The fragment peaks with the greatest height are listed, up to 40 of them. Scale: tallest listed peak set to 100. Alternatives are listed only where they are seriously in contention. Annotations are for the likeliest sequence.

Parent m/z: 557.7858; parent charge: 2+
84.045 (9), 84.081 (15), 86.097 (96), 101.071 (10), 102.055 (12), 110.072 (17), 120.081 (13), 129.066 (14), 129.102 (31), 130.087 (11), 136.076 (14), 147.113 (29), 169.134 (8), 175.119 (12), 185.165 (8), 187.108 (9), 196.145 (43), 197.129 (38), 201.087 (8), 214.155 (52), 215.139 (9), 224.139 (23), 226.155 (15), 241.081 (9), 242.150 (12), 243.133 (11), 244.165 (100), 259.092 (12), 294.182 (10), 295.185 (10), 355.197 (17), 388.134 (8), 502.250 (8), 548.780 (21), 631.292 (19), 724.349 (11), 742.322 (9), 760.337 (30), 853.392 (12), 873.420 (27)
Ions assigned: y1 (147.113), y2 (244.165), y4 (502.250), y5 (631.292), y6 (760.337), y7 (873.420), b2 (242.150), y1-H2O (129.102), y1-NH3 (130.087), y2-H2O (226.155), y3-H2O (355.197), y6-H2O (742.322), b2-H2O (224.139), b6-H2O (724.349), b7-H2O (853.392), a1 (101.071), a2 (214.155), p-H2O++ (548.780), int. IE-CO (215.139), int. EE-H2O (241.081), int. IE (243.133), int. EE (259.092), int. EEE (388.134), immonium E-H2O (84.045), immonium K-NH3 (84.081), immonium L/I (86.097), immonium E (102.055)
Peptide matches: {"QIIEEEEPK": "99%"}
Modified residues: none | Formula: C48H79N11O19 | Error: +1.5 ppm | Share of listed intensity explained: 75% | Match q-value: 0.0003 | Protein: Beta-lactamase-related domain-containing protein (lact-3, Q21569) | Species: Caenorhabditis elegans | Measured neutral mass: 1113.557 Da

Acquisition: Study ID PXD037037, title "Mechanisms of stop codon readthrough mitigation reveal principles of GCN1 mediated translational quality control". Species listed for the study: Caenorhabditis elegans and Homo sapiens. Digestion was done with trypsin. Which instrument and fragmentation? Q Exactive HF and HCD.